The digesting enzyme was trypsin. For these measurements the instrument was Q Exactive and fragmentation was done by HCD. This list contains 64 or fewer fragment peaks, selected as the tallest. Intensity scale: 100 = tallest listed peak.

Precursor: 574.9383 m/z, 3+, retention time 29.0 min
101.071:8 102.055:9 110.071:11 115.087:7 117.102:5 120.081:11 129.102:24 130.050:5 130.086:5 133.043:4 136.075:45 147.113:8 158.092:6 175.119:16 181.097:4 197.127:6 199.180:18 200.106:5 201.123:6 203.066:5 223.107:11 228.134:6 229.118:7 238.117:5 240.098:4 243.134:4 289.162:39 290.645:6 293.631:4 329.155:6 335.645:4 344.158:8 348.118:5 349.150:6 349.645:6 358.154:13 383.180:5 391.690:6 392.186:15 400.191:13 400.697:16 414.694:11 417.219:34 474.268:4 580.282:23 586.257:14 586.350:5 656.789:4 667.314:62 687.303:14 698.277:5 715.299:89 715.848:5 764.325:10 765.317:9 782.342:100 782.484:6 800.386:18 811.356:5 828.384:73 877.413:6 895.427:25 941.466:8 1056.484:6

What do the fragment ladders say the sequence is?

Precursor (3+) at m/z 574.9383: neutral mass 1721.793 Da.

y ladder, starting at 19.018 for water plus a proton, read from the C-terminus:
y1 175.119: +156.101 = R
y(n) 289.162: +114.043 = a mass that would fit N, or G + G
y(n) 417.219: +128.057 = Q
y(n) 580.282: +163.063 = Y
y(n) 667.314: +87.032 = S
y(n) 782.342: +115.028 = D
y(n) 895.427: +113.085 = L/I
Mass difference, last y ion to MH+: 827.37 = a gap, not read here

b ions, from the N-terminus, starting at a proton (1.007):
b(n) 329.155: +328.148 = a gap, not read here
b(n) 586.257: +257.102 = a gap, perhaps A + W, or C(+57.02) + P, or E + Q
b(n) 715.299: +129.042 = E
b(n) 828.384: +113.085 = L/I
b(n) 941.466: +113.082 = L/I
b(n) 1056.484: +115.018 = D

From these steps alone: {328.148}{257.102}ELLDSYQ{114.043}R. Any L could be I.

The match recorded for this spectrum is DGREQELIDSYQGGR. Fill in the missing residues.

Gap 328.148 -> DGR (328.150)
Gap 257.102 -> EQ (257.101)
Gap 114.043 -> GG (114.043)
Its calculated mass is 1721.797 Da, and the precursor gives 1721.793.

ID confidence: 99%
Explained peaks: y1 175.119; y3 289.162; y4 417.219; y5 580.282; y5++ 290.645; y6 667.314; y7 782.342; y8 895.427; b3 329.155; b5 586.257; b5++ 293.631; b6 715.299; b6++ 358.154; b7 828.384; b7++ 414.694; b8 941.466; b9 1056.484; y1-NH3 158.092; y4-NH3 400.191; y7-H2O 764.325; y7-NH3 765.317; y8-H2O 877.413; b6-NH3 698.277; b6-H2O++ 349.150; b7-NH3 811.356; a6 687.303; a7 800.386; internal ID-CO 201.123; internal DS 203.066; internal ID 229.118; internal EL 243.134; Imm-Q 101.071; Imm-E 102.055; Imm-Y 136.075